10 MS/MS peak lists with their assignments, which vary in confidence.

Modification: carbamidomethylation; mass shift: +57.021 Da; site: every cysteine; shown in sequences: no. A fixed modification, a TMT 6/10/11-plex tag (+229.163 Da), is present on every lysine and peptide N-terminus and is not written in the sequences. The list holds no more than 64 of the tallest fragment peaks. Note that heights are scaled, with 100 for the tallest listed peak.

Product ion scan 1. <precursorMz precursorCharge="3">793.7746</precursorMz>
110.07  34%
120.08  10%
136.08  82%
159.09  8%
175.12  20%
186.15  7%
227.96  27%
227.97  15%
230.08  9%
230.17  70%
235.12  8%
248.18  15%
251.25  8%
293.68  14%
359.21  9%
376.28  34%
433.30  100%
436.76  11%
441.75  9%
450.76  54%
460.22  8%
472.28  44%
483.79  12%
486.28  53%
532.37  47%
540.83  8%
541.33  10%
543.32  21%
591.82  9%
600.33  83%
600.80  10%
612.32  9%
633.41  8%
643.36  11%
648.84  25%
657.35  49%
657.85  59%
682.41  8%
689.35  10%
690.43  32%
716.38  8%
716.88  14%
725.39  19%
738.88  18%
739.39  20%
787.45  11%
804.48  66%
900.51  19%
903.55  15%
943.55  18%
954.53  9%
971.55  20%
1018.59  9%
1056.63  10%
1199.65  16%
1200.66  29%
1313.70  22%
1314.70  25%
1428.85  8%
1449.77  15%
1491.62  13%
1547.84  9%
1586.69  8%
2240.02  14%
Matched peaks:
ion	m/z
imm. Y	136.08
internal DN	230.08
whole tag	230.17
b3++	293.68
y1+	376.28
y2+	433.30
b6-H2O++	441.75
b6++	450.76
b7++	486.28
y3+	532.37
b9-NH3++	591.82
b9++	600.33
y4+	633.41
b10-NH3++	648.84
b10++	657.35
b10++ isotope	657.85
b4-NH3+	682.41
y5+	690.43
b11++	738.88
b11++ isotope	739.39
y6-NH3+	787.45
y6+	804.48
b6+	900.51
y7+	903.55
a7+	943.55
b7-NH3+	954.53
b7+	971.55
b9+	1199.65
b10+	1313.70
b10+ isotope	1314.70
Best candidate: RAEISNAIDNYVNGTVGK
Conf.: 99%
Close rivals: none found

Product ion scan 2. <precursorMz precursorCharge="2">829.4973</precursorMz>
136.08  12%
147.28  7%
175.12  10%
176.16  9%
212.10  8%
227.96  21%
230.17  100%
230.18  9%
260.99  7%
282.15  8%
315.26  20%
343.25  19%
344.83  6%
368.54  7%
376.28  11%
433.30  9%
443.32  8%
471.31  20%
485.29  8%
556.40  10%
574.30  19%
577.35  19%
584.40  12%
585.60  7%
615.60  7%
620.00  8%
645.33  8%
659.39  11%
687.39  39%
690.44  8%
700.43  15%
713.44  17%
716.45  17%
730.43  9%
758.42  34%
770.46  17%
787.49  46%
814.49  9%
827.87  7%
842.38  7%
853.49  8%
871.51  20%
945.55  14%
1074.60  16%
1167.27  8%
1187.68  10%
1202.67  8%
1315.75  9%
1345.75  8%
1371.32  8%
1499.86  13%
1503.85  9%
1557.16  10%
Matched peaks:
ion	m/z
whole tag	230.17
a1+	315.26
b1+	343.25
y1+	376.28
y2+	433.30
a2+	443.32
b2+	471.31
a3+	556.40
y4+	577.35
b3+	584.40
y5+	690.44
b4+	713.44
b5+	770.46
y6+	787.49
b6-H2O+	853.49
b6+	871.51
y8+	945.55
y9+	1074.60
y10+	1187.68
y11+	1315.75
Best candidate: IQLEGTPLGSGK
Conf.: 99%
Close rivals: none found

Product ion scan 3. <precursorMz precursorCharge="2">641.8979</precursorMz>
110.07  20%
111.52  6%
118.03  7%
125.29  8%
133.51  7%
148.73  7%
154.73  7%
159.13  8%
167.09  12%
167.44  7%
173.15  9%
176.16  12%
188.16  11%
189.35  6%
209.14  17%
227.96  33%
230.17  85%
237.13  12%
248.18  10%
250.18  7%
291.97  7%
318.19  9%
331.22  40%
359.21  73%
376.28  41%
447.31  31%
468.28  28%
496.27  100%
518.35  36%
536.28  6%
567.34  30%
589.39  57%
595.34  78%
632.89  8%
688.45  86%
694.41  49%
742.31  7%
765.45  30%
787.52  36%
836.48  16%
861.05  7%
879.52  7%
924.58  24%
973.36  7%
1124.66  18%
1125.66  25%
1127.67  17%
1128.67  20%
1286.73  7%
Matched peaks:
ion	m/z
imm. H	110.07
internal HV-CO	209.14
whole tag	230.17
internal HV	237.13
a1+	331.22
b1+	359.21
y1+	376.28
y2+	447.31
a2+	468.28
b2+	496.27
y3+	518.35
a3+	567.34
y4+	589.39
b3+	595.34
prec-H2O++	632.89
y5+	688.45
b4+	694.41
b5+	765.45
y6+	787.52
b6+	836.48
y7+	924.58
Best candidate: EHVVAAAK
Conf.: 99%
Close rivals: none found

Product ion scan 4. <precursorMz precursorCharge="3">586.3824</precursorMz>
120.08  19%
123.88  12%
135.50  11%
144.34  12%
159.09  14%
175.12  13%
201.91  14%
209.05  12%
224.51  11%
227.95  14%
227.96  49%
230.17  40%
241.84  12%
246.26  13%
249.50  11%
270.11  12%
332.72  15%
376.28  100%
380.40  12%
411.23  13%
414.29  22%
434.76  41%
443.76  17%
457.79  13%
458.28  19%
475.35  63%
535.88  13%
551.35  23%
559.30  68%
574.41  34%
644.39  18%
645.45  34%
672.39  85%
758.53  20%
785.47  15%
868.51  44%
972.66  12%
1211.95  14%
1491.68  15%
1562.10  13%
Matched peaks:
ion	m/z
whole tag	230.17
y1+	376.28
y2+	475.35
b4+	559.30
y3+	574.41
a5+	644.39
y4+	645.45
b5+	672.39
y5+	758.53
b6+	785.47
b7-H2O+	868.51
y7+	972.66
Best candidate: GGTNIITLLAVVK
Conf.: 99%
Close rivals: none found

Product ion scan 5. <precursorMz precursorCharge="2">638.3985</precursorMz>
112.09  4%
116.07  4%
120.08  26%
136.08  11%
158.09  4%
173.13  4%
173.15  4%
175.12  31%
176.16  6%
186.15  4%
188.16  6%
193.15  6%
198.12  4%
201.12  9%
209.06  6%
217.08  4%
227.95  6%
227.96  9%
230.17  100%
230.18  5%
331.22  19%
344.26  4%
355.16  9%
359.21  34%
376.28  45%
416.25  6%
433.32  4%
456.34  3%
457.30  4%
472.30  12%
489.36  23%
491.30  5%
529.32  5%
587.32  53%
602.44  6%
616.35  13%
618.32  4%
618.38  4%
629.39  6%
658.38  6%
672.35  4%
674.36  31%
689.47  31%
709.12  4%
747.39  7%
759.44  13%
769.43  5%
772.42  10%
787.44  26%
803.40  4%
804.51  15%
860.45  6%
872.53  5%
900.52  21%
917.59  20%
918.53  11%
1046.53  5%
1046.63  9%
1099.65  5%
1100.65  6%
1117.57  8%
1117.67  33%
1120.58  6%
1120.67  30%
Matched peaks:
ion	m/z
internal SL-CO	173.13
internal SL	201.12
whole tag	230.17
a1+	331.22
b1+	359.21
y1+	376.28
b2+	472.30
y2+	489.36
b3+	587.32
y3+	602.44
prec-H2O++	629.39
b4+	674.36
y4+	689.47
a5+	759.44
b5-H2O+	769.43
b5+	787.44
y5+	804.51
a6+	872.53
b6+	900.52
y6+	917.59
Best candidate: ELDSLIK
Conf.: 60%
Close rivals: ELDSLLK (prob. 40%)
I/L variants: identical fragment masses.

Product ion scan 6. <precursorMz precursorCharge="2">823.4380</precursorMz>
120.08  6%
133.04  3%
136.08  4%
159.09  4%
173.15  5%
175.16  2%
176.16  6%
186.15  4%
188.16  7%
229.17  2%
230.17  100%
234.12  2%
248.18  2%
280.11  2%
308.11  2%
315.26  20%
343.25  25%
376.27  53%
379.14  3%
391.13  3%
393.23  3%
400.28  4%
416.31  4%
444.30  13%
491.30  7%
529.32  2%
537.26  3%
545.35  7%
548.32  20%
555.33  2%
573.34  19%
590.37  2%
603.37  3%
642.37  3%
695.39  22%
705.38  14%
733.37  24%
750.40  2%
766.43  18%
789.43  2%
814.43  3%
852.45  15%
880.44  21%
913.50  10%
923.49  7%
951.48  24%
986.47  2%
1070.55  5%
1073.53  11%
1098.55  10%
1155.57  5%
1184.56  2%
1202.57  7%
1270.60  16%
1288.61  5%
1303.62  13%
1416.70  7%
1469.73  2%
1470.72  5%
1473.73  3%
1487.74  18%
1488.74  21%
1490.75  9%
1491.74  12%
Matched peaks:
ion	m/z
imm. F	120.08
imm. C(cam)	133.04
whole tag	230.17
internal CF-CO	280.11
internal CF	308.11
a1+	315.26
b1+	343.25
y1+	376.27
internal CFA	379.14
internal TEC	391.13
a2+	416.31
b2+	444.30
y2+	491.30
y7++	537.26
a3+	545.35
y3+	548.32
b3-H2O+	555.33
b3+	573.34
y4+	695.39
a4+	705.38
b4+	733.37
y5+	766.43
prec-H2O++	814.43
a5+	852.45
b5+	880.44
y6+	913.50
a6+	923.49
b6+	951.48
a7+	1070.55
y7+	1073.53
b7+	1098.55
b8+	1155.57
y8-H2O+	1184.56
y8+	1202.57
b9+	1270.60
y9+	1303.62
Best candidate: LTECFAFGDK
Conf.: 99%
Close rivals: none found

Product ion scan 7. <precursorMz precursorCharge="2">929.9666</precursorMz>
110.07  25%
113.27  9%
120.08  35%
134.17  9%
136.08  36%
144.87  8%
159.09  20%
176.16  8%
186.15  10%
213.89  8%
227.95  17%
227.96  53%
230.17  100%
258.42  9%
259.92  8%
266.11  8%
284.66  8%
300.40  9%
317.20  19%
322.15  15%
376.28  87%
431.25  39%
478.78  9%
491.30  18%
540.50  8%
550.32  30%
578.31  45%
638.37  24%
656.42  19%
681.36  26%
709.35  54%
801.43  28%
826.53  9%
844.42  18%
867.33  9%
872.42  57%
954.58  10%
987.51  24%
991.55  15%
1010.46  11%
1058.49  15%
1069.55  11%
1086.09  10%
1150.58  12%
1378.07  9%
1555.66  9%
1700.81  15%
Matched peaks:
ion	m/z
imm. F	120.08
imm. Y	136.08
imm. W	159.09
whole tag	230.17
b1+	317.20
y1+	376.28
b2+	431.25
y2+	491.30
a3+	550.32
b3+	578.31
y3+	638.37
a4+	681.36
b4+	709.35
y4+	801.43
a5+	844.42
b5+	872.42
y5+	987.51
b6+	1058.49
y6+	1150.58
Best candidate: SNFMYWYFDK
Conf.: 99%
Close rivals: none found

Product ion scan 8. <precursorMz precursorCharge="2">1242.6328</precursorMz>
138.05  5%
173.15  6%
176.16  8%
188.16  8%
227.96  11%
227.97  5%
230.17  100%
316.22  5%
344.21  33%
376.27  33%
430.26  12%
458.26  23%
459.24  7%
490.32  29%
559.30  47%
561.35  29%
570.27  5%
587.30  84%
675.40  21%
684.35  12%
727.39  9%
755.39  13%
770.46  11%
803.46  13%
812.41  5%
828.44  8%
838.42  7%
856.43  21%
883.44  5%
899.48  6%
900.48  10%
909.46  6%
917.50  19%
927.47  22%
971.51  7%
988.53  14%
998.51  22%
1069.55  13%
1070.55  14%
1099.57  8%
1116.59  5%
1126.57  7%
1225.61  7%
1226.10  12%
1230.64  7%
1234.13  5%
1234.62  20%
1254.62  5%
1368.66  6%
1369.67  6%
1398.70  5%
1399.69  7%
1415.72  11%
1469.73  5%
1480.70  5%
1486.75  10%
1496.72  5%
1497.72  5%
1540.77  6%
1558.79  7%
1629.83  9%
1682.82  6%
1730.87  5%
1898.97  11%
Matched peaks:
ion	m/z
whole tag	230.17
a1+	316.22
b1+	344.21
y1+	376.27
a2+	430.26
b2+	458.26
y2+	490.32
a3+	559.30
y3+	561.35
b3-NH3+	570.27
b3+	587.30
y4+	675.40
b4+	684.35
a5+	727.39
b5+	755.39
y5+	803.46
a6+	828.44
b6-H2O+	838.42
b6+	856.43
a7+	899.48
y6-NH3+	900.48
b7-H2O+	909.46
y6+	917.50
b7+	927.47
y7-NH3+	971.51
y7+	988.53
b8+	998.51
b9+	1069.55
b9+ isotope	1070.55
y8-NH3+	1099.57
y8+	1116.59
b10+	1126.57
y9+	1230.64
b11+	1254.62
b12+	1368.66
b12+ isotope	1369.67
y11-NH3+	1398.70
y11+	1415.72
y12-NH3+	1469.73
y12+	1486.75
b13+	1496.72
b13+ isotope	1497.72
y13-NH3+	1540.77
Best candidate: NNEPATAAAGQNQANQNANK
Conf.: 99%
Close rivals: none found

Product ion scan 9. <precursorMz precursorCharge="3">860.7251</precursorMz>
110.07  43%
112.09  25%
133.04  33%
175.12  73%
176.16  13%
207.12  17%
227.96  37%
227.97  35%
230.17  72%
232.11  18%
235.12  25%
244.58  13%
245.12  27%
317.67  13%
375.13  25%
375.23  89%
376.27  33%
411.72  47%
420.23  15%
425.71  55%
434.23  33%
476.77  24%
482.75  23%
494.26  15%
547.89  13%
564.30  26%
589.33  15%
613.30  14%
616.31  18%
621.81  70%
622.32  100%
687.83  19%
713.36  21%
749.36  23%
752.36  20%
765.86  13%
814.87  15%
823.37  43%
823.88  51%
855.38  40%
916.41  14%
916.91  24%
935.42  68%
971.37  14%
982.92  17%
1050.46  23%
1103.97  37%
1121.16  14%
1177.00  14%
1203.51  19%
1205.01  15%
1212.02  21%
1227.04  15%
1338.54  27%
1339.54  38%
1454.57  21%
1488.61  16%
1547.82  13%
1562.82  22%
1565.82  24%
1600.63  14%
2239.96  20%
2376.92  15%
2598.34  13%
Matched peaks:
ion	m/z
imm. H	110.07
imm. R-NH3	112.09
imm. C(cam)	133.04
y1+	175.12
internal PH-CO	207.12
whole tag	230.17
internal PH	235.12
y2-NH3+	245.12
internal CVD	375.13
y3+	375.23
b5-NH3++	425.71
b5++	434.23
b7++	564.30
y5+	589.33
b8-NH3++	613.30
b3-NH3+	616.31
b8++	621.81
b8++ isotope	622.32
b4-NH3+	713.36
y6+	749.36
b10++	765.86
b11++	823.37
b11++ isotope	823.88
b13++	916.41
b13++ isotope	916.91
y8+	935.42
y9+	1050.46
y11+	1338.54
y11+ isotope	1339.54
y13+	1600.63
Best candidate: SCRPHLFDCQDGECVDLSR
Conf.: 99%
Close rivals: none found

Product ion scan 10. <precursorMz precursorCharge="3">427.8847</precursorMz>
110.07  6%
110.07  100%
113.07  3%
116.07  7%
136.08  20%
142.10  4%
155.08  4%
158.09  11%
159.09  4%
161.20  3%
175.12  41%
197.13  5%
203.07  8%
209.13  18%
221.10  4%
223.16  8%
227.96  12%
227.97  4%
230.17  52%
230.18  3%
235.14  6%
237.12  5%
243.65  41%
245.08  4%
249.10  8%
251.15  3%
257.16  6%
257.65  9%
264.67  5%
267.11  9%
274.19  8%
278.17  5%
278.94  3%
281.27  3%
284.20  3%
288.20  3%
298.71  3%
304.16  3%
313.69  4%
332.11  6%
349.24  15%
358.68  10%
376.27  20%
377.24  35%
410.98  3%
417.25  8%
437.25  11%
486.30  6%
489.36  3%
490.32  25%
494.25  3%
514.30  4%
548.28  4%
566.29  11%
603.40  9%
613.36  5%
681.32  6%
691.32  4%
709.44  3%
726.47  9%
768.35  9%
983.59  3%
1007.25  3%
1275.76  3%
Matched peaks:
ion	m/z
imm. H	110.07
imm. Y	136.08
y1-NH3+	158.09
y1+	175.12
internal SD	203.07
whole tag	230.17
internal DE	245.08
y2-NH3+	257.16
b2++	257.65
y2+	274.19
internal SDE	332.11
a1+	349.24
b4++	358.68
b1+	377.24
y3+	437.25
a2+	486.30
b2+	514.30
y4-H2O+	548.28
y4+	566.29
y5+	681.32
y6+	768.35
Best candidate: FHSDEYVR
Conf.: 99%
Close rivals: none found

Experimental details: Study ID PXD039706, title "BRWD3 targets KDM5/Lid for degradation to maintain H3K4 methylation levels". The sample was taken from Drosophila melanogaster. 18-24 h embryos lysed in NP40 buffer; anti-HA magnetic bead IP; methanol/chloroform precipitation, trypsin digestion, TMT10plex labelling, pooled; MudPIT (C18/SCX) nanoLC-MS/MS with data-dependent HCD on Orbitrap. Sample conditions: material: embryos; time: 18-24 h after egg laying; extract: anti-HA immunoprecipitation; mixed conditions: BRWD3-HA IP and Oregon-R control IP, 3 replicates each. The digest was prepared with trypsin. Fragment spectra were generated by HCD and measured on Orbitrap Fusion.